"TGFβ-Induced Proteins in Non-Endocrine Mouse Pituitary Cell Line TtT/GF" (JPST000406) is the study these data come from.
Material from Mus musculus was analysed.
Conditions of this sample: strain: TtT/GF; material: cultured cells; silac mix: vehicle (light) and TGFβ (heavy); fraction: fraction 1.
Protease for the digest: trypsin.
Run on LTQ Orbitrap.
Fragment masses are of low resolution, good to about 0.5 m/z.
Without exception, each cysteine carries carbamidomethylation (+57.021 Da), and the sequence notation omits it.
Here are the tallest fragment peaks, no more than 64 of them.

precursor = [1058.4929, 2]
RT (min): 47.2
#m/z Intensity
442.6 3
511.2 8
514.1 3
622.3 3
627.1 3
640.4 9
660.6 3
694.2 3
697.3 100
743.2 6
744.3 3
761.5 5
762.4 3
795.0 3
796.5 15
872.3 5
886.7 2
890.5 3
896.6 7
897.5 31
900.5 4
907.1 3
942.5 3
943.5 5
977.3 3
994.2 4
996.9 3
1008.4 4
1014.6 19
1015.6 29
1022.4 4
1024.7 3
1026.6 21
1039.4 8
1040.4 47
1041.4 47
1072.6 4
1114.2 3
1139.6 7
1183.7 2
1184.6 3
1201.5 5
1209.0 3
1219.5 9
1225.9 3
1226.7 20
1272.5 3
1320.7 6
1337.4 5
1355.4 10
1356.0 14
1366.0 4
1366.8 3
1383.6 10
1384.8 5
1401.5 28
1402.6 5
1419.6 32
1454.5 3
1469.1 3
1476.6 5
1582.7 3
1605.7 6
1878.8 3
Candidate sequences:
* SSETENIESLETVGECLGR(+6), almost certain
Molecular formula: C78[13C]6H140N24O37S; Calculated mass: 2114.9733 Da; Explained intensity: 57%; Backbone bonds with an ion: 12 of 18; Source protein: Nestin (Nes, Q6P5H2); Protein's organism: Mus musculus
Labelled peaks: 511.2 y4, 622.3 y5-H2O, 640.4 y5, 697.3 y6, 743.2 b7-H2O, 761.5 b7, 762.4 b7 isotope, 796.5 y7, 872.3 b8-H2O, 890.5 b8, 897.5 y8, 907.1 y16++, 977.3 b9, 1008.4 y9-H2O, 1026.6 y9, 1072.6 b10-H2O, 1139.6 y10, 1201.5 b11-H2O, 1219.5 b11, 1226.7 y11, 1320.7 b12, 1356.0 y12, 1401.5 b13-H2O, 1419.6 b13, 1476.6 b14, 1582.7 y14, 1605.7 b15, 1878.8 b17